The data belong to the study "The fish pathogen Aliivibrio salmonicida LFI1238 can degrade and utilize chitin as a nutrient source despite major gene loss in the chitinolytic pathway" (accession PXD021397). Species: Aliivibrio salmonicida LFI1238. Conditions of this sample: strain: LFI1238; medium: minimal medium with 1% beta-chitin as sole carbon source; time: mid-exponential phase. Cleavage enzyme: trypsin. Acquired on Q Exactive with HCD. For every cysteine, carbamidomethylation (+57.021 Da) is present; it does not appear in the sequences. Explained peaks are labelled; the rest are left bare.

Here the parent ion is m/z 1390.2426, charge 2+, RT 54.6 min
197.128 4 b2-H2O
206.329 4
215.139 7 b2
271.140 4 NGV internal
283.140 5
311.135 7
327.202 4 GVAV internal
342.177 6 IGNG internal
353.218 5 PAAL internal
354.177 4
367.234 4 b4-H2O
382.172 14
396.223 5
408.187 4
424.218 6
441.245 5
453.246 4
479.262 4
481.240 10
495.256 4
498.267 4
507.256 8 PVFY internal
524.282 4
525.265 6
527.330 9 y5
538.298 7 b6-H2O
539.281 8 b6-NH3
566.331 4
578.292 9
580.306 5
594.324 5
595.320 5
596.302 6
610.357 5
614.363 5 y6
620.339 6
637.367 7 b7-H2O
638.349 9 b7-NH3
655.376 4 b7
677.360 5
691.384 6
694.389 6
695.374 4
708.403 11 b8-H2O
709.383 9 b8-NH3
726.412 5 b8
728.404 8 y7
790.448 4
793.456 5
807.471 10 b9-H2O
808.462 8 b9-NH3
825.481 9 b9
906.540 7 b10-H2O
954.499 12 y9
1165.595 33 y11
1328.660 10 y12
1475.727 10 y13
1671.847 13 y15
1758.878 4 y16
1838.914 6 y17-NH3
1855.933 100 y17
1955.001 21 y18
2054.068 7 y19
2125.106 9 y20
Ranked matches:
#1 TLIGNGVAVVPSPVFYPNPENSPAALR (99%)
Mods: none
Chemical formula: C127H199N33O37
Precursor mass error: +0.1 ppm
Share of listed intensity explained: 70%
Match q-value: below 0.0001
From protein: Aminotransferase (VSAL_II0078, B6EQ64)
Protein positions: 331-357
Observed mass: 2778.471 Da